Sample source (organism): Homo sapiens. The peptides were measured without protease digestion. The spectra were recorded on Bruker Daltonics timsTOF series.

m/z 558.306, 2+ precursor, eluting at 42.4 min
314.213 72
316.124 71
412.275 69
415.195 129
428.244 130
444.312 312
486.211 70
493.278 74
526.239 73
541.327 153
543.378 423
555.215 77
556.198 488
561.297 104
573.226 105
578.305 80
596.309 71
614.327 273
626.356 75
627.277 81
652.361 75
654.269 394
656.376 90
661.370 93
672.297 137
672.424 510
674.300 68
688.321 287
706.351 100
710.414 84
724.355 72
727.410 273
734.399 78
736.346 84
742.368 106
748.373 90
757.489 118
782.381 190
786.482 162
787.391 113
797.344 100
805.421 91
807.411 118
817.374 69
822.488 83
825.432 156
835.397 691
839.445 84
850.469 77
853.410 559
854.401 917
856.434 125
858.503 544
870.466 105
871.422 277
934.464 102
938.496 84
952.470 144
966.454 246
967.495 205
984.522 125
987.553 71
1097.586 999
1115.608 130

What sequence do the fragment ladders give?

For precursor m/z 558.306 and charge 2+: neutral mass 1114.597 Da.

y series from the C-terminal end, starting value H2O + H+ (19.018):
y ion 444.312: +425.294 = a stretch of undetermined residues
y ion 543.378: +99.066 = V
y ion 672.424: +129.046 = E
y ion 858.503: +186.079 = W
y ion 987.553: +129.050 = E
Subtract the last y ion from the whole peptide (MH+): 128.05 = Q

The b series goes from the N-terminus, and its starting value is a proton (1.007):
b ion 573.226: +572.219 = a stretch of undetermined residues
b ion 672.297: +99.071 = V
b ion 871.422: +199.125 = possibly A + K
b ion 984.522: +113.100 = L/I
Remainder from the last b ion to MH+ minus water: 113.07 = L/I

Partial sequence: QEWEV[gap 199.125]LL. Each L may be isoleucine.

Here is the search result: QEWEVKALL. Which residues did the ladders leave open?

199.125 = KA (calculated 199.132)
Its calculated mass is 1114.602 Da, and the precursor gives 1114.597.

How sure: secure, 99%
Fragment assignments: 316.124 = internal EW | 415.195 = internal WEV | 428.244 = internal EVKA | 444.312 = y4 | 543.378 = y5 | 555.215 = b4-18 | 556.198 = b4-17 | 573.226 = b4 | 654.269 = b5-18 | 672.297 = b5 | 672.424 = y6 | 782.381 = b6-18 | 853.410 = b7-18 | 854.401 = b7-17 | 858.503 = y7 | 871.422 = b7 | 967.495 = b8-17 | 984.522 = b8 | 987.553 = y8 | 1115.608 = precursor